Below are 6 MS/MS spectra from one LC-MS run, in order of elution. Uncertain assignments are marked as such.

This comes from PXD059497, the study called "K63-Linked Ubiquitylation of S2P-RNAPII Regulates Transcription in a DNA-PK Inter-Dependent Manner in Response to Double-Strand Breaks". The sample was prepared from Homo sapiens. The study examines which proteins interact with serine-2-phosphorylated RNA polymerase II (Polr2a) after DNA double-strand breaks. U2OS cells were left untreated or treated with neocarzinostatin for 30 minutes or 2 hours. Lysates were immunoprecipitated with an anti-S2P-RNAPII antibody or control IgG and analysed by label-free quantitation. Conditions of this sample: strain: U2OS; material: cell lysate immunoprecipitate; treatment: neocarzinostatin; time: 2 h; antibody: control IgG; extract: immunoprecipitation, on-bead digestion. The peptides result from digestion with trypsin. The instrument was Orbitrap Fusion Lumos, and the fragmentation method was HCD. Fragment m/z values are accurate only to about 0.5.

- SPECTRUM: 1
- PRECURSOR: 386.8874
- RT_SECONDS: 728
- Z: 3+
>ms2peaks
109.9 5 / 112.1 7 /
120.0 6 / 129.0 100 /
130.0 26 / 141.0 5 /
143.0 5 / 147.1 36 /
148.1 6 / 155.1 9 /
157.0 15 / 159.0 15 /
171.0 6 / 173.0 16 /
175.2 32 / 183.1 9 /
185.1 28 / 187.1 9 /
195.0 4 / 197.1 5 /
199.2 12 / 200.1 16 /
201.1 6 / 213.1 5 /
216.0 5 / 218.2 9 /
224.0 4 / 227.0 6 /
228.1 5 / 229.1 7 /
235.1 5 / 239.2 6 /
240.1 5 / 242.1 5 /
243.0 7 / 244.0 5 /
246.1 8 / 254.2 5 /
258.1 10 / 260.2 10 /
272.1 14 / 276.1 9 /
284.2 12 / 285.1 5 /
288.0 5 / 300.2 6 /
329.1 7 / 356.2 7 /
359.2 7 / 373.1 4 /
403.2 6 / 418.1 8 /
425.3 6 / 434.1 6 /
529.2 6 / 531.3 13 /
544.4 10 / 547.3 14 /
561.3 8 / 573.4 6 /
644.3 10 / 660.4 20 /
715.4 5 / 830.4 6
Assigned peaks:
ion	m/z
y1 +R	175.2
y3 +AL	359.2
y5 +TA	531.3
b2 +QA	200.1
b5 +LSE	529.2
b2-NH3	183.1
y1-H2O or b3^2+	157.0
Candidate sequences:
* QALSEVTAALR (90%)
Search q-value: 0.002 | Precursor neutral mass: 1157.640 Da

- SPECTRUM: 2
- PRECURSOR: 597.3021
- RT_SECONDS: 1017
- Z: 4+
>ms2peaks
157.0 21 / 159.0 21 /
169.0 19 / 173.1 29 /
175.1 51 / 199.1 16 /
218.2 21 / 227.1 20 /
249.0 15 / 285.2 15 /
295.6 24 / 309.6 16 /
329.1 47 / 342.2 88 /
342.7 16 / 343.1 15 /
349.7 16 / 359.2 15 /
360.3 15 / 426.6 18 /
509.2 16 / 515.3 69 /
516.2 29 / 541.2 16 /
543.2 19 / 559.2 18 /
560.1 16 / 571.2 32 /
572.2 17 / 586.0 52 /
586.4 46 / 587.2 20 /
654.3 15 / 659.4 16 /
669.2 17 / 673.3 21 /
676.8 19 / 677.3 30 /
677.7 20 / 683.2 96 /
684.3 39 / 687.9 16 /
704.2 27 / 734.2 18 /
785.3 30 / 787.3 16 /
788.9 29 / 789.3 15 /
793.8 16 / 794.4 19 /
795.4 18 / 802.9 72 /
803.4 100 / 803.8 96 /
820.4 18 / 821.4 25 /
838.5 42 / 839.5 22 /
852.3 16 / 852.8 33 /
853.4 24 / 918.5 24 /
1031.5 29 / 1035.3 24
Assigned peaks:
ion	m/z
y1 +R	175.1
y3 +GP	329.1
y5 +GE	515.3
y6 +A	586.0
y7 +P	683.2
y7^2+	342.2
y13^2+	677.3
y14^2+ +D	734.2
y15^2+ +T	785.3
y16^2+ +A	820.4
b2 +RK	285.2
b4^2+ +WF	309.6
b13^2+	802.9
b14^2+ +V	852.8
y1-H2O	157.0
imm W	159.0
y5 M+1	516.2
y7 M+1	684.3
Candidate sequences:
* RKWFEATDSRTPEVPAGEGPR (99%)
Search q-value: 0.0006 | Precursor neutral mass: 2385.179 Da

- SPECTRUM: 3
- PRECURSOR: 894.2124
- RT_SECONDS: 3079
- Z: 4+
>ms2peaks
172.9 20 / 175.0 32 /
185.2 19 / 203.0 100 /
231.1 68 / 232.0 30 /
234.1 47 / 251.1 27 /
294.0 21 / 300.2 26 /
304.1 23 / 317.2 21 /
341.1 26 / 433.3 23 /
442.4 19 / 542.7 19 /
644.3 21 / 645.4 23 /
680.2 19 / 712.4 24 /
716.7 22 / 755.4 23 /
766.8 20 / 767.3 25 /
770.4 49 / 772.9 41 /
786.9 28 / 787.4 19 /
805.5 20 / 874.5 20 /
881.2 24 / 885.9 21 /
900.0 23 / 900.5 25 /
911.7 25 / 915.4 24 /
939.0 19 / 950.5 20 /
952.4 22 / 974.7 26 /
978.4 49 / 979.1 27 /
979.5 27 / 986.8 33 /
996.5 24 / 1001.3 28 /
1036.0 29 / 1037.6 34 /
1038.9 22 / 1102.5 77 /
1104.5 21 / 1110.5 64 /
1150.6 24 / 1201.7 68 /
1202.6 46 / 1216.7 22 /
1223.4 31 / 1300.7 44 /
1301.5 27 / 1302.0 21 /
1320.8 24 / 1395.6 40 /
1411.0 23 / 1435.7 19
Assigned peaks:
ion	m/z
y1 +R	175.0
y2 +E	304.1
y5 +LVE	645.4
y9	1102.5
y10 +V	1201.7
y11 +V	1300.7
y17^2+	978.4
y23^2+	1320.8
y25^2+ +TE	1435.7
b2 +TE	231.1
b8	805.5
b17^2+	915.4
b3-H2O	300.2
a2	203.0
a11	1104.5
y10 M+1	1202.6
y11 M+1	1301.5
Candidate sequences:
* TESSGIETEPTVHHLPLSTEKVVQETVLVEER (90%)
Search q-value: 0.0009 | Precursor neutral mass: 3572.820 Da

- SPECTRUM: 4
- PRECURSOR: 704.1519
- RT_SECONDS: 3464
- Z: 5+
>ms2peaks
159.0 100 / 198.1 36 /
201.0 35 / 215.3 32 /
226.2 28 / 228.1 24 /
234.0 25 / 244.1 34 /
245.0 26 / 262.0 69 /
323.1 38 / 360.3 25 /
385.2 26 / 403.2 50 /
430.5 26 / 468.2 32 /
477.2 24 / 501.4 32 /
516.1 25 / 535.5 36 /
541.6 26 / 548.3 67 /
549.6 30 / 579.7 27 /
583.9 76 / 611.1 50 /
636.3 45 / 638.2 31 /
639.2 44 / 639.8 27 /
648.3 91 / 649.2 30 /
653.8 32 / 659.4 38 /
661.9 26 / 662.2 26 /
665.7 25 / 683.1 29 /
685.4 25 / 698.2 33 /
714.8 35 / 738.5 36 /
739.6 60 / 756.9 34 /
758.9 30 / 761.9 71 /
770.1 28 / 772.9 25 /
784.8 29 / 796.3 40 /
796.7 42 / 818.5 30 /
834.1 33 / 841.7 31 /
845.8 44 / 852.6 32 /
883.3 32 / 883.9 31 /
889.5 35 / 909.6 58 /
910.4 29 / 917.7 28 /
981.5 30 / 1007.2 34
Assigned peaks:
ion	m/z
y5	659.4
y6 +H	796.3
y7 +L	909.6
b2 +M[+15.9949]N	262.0
b7	818.5
b16^2+	917.7
b17^3+ +C[+57.0215]	665.7
a2	234.0
y7 M+1	910.4
Candidate sequences:
* M[+15.9949]NPPKFSKVEDMAELTC[+57.0215]LNEASVLHNLKER (60%)
* MNPPKFSKVEDM[+15.9949]AELTC[+57.0215]LNEASVLHNLKER (25%)
Same sequence; the site is what is uncertain.
Precursor neutral mass: 3515.723 Da

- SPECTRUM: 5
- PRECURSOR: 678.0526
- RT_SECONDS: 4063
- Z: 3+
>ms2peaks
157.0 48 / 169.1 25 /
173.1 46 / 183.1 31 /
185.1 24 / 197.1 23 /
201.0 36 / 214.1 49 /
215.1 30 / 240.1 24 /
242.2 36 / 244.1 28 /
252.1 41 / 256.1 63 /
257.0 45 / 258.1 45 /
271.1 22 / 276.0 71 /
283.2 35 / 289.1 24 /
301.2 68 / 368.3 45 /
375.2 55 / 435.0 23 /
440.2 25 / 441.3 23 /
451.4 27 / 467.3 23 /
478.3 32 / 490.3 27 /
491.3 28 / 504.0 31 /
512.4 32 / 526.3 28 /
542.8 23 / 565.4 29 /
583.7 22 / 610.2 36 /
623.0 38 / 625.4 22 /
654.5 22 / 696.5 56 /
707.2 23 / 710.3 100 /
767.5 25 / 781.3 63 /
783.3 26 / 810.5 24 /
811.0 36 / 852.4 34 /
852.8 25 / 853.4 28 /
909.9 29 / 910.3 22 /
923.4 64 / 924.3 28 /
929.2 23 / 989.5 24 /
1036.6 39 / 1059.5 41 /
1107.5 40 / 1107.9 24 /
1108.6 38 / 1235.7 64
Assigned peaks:
ion	m/z
y3 +VEK	375.2
y4 +D	490.3
y6 +GY	710.3
y7 +A	781.3
y8 +A	852.4
y9 +A	923.4
y10 +L	1036.6
y11 +A	1107.5
y12 +K	1235.7
y16^2+	810.5
y18^2+ +SL	909.9
b3 +GGV	214.1
b4 +S	301.2
b4-H2O	283.2
b6-H2O	467.3
y9 M+1	924.3
Candidate sequences:
* GGVSLAALKKALAAAGYDVEK (99%)
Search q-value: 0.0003 | Precursor neutral mass: 2031.136 Da

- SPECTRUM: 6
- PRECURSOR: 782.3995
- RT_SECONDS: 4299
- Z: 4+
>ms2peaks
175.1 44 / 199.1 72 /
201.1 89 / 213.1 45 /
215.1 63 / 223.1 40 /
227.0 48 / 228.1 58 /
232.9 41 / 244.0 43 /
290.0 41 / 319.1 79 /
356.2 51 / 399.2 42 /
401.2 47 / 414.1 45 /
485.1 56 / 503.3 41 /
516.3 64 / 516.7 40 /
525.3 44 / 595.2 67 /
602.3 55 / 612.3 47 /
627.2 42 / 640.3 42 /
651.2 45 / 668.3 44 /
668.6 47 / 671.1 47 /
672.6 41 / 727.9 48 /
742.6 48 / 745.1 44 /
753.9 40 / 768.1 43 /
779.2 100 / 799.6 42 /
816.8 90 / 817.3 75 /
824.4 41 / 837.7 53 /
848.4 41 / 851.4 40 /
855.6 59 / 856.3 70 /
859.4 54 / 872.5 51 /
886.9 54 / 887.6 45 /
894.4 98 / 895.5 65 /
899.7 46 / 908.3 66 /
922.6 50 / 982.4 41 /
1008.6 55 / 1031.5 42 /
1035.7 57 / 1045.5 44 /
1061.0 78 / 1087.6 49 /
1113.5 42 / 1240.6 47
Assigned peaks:
ion	m/z
y3 +TAK	319.1
y7	779.2
y8 +E	908.3
b2 +LL	227.0
b6	668.3
b8 +PE	894.4
b9 +H	1031.5
b9^2+	516.3
b14^2+	816.8
a2	199.1
b8 M+1	895.5
Candidate sequences:
* LLGREVPEHITEEELKTLMEC[+57.0215]VSNTAK (90%)
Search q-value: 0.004 | Precursor neutral mass: 3125.569 Da